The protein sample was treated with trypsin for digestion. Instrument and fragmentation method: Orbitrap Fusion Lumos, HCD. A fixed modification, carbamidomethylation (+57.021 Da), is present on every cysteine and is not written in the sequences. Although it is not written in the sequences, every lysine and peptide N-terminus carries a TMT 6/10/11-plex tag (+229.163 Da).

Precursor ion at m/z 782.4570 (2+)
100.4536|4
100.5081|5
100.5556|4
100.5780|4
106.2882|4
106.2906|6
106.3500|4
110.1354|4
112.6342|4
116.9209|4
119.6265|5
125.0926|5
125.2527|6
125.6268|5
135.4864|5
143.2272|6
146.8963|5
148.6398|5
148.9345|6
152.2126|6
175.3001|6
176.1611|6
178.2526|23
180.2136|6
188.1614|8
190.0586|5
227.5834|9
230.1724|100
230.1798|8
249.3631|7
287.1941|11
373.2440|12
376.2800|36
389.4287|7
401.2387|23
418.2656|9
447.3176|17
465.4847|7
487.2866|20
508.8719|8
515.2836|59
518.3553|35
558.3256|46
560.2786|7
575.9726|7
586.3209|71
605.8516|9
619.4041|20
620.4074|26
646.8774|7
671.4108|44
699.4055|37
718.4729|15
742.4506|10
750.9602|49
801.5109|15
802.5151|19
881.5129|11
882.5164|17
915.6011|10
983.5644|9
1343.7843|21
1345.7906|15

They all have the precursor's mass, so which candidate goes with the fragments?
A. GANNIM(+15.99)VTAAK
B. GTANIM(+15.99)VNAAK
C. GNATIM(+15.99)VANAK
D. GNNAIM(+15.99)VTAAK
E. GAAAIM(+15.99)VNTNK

Best fit: D

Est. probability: 0.99
Annotation: 230.1724 (whole tag), 586.3209 (b4), 515.2836 (b3), 558.3256 (a4), 671.4108 (a5), 699.4055 (b5), 376.2800 (y1), 518.3553 (y3), 401.2387 (b2), 487.2866 (a3), 619.4041 (y4), 447.3176 (y2), 718.4729 (y5), 801.5109 (y6-CH4SO), 373.2440 (a2), 287.1941 (b1), 881.5129 (b7-CH4SO)